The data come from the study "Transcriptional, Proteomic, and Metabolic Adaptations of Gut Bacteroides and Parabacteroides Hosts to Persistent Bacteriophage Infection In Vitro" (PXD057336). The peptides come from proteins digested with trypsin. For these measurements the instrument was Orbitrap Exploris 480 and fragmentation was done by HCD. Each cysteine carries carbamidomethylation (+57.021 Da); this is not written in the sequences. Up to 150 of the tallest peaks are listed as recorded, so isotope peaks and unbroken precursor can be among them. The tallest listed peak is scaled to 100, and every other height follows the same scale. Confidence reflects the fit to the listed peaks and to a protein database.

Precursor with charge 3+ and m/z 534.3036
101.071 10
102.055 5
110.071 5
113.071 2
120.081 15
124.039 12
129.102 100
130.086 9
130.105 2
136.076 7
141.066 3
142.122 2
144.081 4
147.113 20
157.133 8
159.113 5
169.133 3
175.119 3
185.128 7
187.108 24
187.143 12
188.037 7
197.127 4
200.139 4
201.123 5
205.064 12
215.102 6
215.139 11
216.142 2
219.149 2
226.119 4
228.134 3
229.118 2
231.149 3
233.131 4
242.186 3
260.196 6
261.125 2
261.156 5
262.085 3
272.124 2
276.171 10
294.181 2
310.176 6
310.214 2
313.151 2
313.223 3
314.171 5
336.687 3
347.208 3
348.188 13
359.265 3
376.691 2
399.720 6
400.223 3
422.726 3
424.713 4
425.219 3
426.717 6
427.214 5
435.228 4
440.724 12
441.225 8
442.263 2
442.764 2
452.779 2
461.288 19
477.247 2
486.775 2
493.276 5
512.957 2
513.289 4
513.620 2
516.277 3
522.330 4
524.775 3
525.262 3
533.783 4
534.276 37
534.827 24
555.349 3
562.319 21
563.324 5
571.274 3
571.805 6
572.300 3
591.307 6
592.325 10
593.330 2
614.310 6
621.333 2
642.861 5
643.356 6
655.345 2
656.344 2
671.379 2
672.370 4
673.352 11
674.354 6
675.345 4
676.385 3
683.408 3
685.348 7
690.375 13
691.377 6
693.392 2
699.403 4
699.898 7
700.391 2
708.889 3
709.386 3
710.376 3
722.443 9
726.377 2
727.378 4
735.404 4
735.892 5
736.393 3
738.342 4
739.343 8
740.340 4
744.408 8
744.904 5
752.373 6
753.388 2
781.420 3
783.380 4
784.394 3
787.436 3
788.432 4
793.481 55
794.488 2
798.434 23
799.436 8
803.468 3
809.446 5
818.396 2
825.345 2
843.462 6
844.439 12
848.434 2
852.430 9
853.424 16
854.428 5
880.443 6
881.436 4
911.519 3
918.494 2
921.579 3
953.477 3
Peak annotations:
147.113  y1 +K
261.156  y2 +N
348.188  y3 +S
562.319  y5 +TL
690.375  y6 +Q
803.468  y7 +L
918.494  y8 +D
708.889  y12(2+)
744.408  y13(2+) +A
185.128  b2 +IA
313.223  b3 +K
555.349  b5 +LE
683.408  b6 +Q
798.434  b7 +D
399.720  b7(2+)
911.519  b8 +L
129.102  y1-H2O
130.086  y1-NH3
672.370  y6-H2O
673.352  y6-NH3
336.687  y6-H2O(2+)
735.404  y13-H2O(2+)
735.892  y13-NH3(2+)
157.133  a2
442.263  internal AKLE
101.071  imm. Q
102.055  imm. E
130.105  y1-H2O 13C
400.223  b7(2+) 13C
563.324  y5 13C
674.354  y6-NH3 13C
691.377  y6 13C
709.386  y12(2+) 13C
736.393  y13-NH3(2+) 13C
744.904  y13(2+) 13C
799.436  b7 13C
ID: IAKLEQDLQTLSNK (high)
Molecular formula: C69H121N19O24; Precursor error: +3.6 ppm; Matched intensity: 34%; Backbone bonds with an ion: 11 of 13; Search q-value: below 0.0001; Measured neutral mass: 1599.889 Da; Order not shown by the fragments: L4-E5, T10-L11
Probable second peptide in the scan: FKASIYVLK, 2+, precursor 534.83. Ions: y2 260.196, b2 276.171, b3 347.208, y3 359.265, y4 522.330, y6 722.443, y7 793.481, y8 921.579